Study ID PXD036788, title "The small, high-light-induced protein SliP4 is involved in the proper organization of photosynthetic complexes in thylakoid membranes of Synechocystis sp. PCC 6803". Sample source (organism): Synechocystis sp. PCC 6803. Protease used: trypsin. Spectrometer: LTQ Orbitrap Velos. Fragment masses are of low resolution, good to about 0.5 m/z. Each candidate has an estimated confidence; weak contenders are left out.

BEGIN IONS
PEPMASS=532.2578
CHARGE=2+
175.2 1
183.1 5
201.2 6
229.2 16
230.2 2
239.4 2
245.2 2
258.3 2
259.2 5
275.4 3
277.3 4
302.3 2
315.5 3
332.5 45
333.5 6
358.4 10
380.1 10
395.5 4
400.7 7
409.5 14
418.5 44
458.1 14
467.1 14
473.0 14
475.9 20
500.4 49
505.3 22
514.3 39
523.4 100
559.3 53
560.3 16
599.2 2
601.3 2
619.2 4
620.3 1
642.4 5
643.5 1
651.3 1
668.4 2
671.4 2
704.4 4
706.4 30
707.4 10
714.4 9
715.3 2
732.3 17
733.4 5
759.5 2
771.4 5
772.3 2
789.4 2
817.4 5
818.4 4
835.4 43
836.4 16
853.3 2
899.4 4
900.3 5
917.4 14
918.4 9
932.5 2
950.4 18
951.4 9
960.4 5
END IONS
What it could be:
  LDEM(ox)GGIGQK, probability 99%
Modified residues: oxidation on M4
Precursor mass error: -0.5 ppm
Explained intensity: 63%
Protein match: NAD(P)H-quinone oxidoreductase chain 4-1 (ndhD1, P32421)
Peptide ends: one end was not made by the enzyme
Residues the ladder does not order: none
What each peak is: a2+ at 201.2 | b2+ at 229.2 | y8++ at 418.5 | y9++ at 475.9 | b4+ at 505.3 | precursor-H2O++ at 523.4 | y6+ at 559.3 | y6+ isotope at 560.3 | b6-H2O+ at 601.3 | b6+ at 619.2 | b6+ isotope at 620.3 | a7+ at 704.4 | y7+ at 706.4 | y7+ isotope at 707.4 | b7-H2O+ at 714.4 | b7+ at 732.3 | b7+ isotope at 733.4 | b8-H2O+ at 771.4 | b8-H2O+ isotope at 772.3 | b8+ at 789.4 | y8-H2O+ at 817.4 | y8+ at 835.4 | y8+ isotope at 836.4 | b9-H2O+ at 899.4 | b9-NH3+ at 900.3 | b9+ at 917.4 | b9+ isotope at 918.4 | y9-H2O+ at 932.5 | y9+ at 950.4 | y9+ isotope at 951.4